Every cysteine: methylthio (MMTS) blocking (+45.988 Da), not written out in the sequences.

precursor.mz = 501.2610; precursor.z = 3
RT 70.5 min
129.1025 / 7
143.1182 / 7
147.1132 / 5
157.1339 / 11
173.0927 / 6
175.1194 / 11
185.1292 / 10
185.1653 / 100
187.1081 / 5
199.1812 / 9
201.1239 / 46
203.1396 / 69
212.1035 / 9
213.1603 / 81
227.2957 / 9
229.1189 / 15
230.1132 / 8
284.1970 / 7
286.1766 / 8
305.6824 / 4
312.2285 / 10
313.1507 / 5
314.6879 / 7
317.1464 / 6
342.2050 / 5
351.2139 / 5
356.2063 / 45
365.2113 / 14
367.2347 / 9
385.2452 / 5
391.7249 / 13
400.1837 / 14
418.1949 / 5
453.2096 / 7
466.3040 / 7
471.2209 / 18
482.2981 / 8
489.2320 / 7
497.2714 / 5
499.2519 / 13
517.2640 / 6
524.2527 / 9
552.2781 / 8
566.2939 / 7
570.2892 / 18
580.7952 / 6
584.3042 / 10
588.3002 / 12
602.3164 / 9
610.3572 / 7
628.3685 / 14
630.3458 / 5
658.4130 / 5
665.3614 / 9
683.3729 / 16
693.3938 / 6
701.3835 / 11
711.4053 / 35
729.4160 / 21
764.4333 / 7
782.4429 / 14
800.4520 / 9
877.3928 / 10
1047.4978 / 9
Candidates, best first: {"DLLLGIDEKDENK": "90%"}
PTMs: none
Calculated monoisotopic mass: 1500.7672 Da
Error: -4.0 ppm
Backbone bonds with an ion: 5 of 12
Neutral mass: 1500.761 Da
Order not fixed by the main ion series: D1-L2, G5-I6, D7-N12
Annotation:
129.1025 / 7 "y1-H2O"
143.1182 / 7 "n/a"
147.1132 / 5 "y1"
157.1339 / 11 "n/a"
173.0927 / 6 "n/a"
175.1194 / 11 "n/a"
185.1292 / 10 "n/a"
185.1653 / 100 "n/a"
187.1081 / 5 "n/a"
199.1812 / 9 "n/a"
201.1239 / 46 "a2"
203.1396 / 69 "n/a"
212.1035 / 9 "n/a"
213.1603 / 81 "n/a"
227.2957 / 9 "n/a"
229.1189 / 15 "b2"
230.1132 / 8 "n/a"
284.1970 / 7 "n/a"
286.1766 / 8 "n/a"
305.6824 / 4 "n/a"
312.2285 / 10 "n/a"
313.1507 / 5 "n/a"
314.6879 / 7 "n/a"
317.1464 / 6 "n/a"
342.2050 / 5 "b3"
351.2139 / 5 "n/a"
356.2063 / 45 "n/a"
365.2113 / 14 "n/a"
367.2347 / 9 "n/a"
385.2452 / 5 "n/a"
391.7249 / 13 "n/a"
400.1837 / 14 "n/a"
418.1949 / 5 "n/a"
453.2096 / 7 "n/a"
466.3040 / 7 "n/a"
471.2209 / 18 "n/a"
482.2981 / 8 "n/a"
489.2320 / 7 "n/a"
497.2714 / 5 "n/a"
499.2519 / 13 "n/a"
517.2640 / 6 "n/a"
524.2527 / 9 "y9²⁺"
552.2781 / 8 "n/a"
566.2939 / 7 "n/a"
570.2892 / 18 "n/a"
580.7952 / 6 "y10²⁺"
584.3042 / 10 "n/a"
588.3002 / 12 "n/a"
602.3164 / 9 "n/a"
610.3572 / 7 "n/a"
628.3685 / 14 "n/a"
630.3458 / 5 "n/a"
658.4130 / 5 "n/a"
665.3614 / 9 "n/a"
683.3729 / 16 "n/a"
693.3938 / 6 "n/a"
701.3835 / 11 "n/a"
711.4053 / 35 "n/a"
729.4160 / 21 "n/a"
764.4333 / 7 "n/a"
782.4429 / 14 "n/a"
800.4520 / 9 "n/a"
877.3928 / 10 "y7"
1047.4978 / 9 "y9"

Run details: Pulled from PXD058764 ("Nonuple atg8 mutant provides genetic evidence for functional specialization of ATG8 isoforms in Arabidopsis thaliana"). Derived from Arabidopsis thaliana. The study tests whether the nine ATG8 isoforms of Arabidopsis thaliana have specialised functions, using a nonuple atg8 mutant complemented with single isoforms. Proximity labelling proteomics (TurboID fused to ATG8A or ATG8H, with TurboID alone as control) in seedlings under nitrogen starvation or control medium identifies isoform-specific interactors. Sample details: strain: Col-0; material: seedlings, 7-day-old; extract: streptavidin pull-down of biotinylated proteins, on-bead trypsin digest. The digesting enzyme was trypsin. Recorded with HCD fragmentation (instrument: Orbitrap Exploris 480).